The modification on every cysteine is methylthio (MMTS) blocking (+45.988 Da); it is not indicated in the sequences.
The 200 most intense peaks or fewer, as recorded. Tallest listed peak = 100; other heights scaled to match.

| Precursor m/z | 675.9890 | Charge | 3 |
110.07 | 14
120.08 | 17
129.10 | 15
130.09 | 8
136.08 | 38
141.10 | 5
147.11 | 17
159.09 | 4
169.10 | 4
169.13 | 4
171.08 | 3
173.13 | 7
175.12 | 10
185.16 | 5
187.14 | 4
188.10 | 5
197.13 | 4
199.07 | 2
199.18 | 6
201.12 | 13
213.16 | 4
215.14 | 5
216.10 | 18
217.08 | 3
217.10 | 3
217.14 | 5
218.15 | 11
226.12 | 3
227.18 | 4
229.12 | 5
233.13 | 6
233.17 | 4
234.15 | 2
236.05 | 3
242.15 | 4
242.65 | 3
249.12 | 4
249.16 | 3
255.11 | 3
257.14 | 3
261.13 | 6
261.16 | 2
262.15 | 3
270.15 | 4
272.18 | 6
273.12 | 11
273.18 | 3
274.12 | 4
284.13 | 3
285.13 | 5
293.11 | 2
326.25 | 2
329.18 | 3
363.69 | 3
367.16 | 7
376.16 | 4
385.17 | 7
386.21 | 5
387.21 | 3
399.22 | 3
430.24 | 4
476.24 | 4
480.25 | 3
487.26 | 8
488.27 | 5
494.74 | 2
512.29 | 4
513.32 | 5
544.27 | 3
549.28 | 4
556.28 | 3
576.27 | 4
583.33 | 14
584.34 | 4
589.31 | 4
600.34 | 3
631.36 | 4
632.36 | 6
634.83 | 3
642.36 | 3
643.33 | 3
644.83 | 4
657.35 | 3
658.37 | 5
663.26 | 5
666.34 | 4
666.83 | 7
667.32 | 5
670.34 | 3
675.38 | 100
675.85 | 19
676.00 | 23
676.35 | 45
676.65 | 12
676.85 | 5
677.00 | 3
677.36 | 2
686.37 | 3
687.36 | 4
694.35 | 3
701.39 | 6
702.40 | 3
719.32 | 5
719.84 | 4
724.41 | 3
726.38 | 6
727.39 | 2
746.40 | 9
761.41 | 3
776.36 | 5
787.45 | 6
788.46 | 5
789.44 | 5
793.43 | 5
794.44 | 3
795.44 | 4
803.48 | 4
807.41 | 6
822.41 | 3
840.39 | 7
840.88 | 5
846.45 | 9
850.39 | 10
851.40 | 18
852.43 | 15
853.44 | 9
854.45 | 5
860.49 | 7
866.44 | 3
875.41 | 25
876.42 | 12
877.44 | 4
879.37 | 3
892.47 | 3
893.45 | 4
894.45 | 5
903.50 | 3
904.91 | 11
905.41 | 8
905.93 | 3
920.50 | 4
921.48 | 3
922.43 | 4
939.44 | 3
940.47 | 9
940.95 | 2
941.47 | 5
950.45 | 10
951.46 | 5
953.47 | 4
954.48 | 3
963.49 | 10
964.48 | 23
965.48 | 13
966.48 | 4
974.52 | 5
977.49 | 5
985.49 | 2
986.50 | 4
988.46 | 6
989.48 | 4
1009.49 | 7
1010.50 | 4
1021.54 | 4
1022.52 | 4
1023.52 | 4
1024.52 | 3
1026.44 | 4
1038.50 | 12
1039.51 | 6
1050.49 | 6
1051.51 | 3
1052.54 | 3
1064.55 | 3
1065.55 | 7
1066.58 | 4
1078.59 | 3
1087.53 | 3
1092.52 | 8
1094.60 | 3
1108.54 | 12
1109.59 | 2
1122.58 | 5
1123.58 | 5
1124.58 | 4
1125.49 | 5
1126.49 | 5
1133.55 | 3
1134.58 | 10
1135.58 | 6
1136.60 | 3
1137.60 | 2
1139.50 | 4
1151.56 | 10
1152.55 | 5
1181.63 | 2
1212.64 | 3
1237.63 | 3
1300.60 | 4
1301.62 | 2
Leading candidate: RQNIAYEYLCHLEEAK [very high, 99%]
Intensity explained: 19% | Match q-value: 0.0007 | Protein match: IQ motif containing GTPase activating protein 2 (Iqgap2, A0A8I6AM38) | Position in protein: 33-48 | Neutral mass: 2024.945 Da
What each peak is: y1 = 147.11, y2 = 218.15, y4 = 476.24, y5 = 589.31, y6 = 726.38, y6++ = 363.69, y8 = 988.46, y8++ = 494.74, y9++ = 576.27, b3 = 399.22, b4 = 512.29, b5 = 583.33, b6 = 746.40, b8 = 1038.50, b10 = 1300.60, b11++ = 719.32, b13++ = 840.39, b14++ = 904.91, y1-H2O = 129.10, y1-NH3 = 130.09, y2-NH3 = 201.12, y3-H2O = 329.18, a8 = 1010.50, Imm-H = 110.07, Imm-Y = 136.08, b5 isotope = 584.34, y6 isotope = 727.39, b13++ isotope = 840.88, b14++ isotope = 905.41, b8 isotope = 1039.51, b10 isotope = 1301.62

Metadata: The sample analysed here came from Rattus norvegicus. Recorded for this sample: strain: BXH6 recombinant inbred; material: liver; genotype: Tuft1 nonsense mutant. The peptides result from digestion with trypsin. Run on Orbitrap Exploris 480, fragmented with HCD.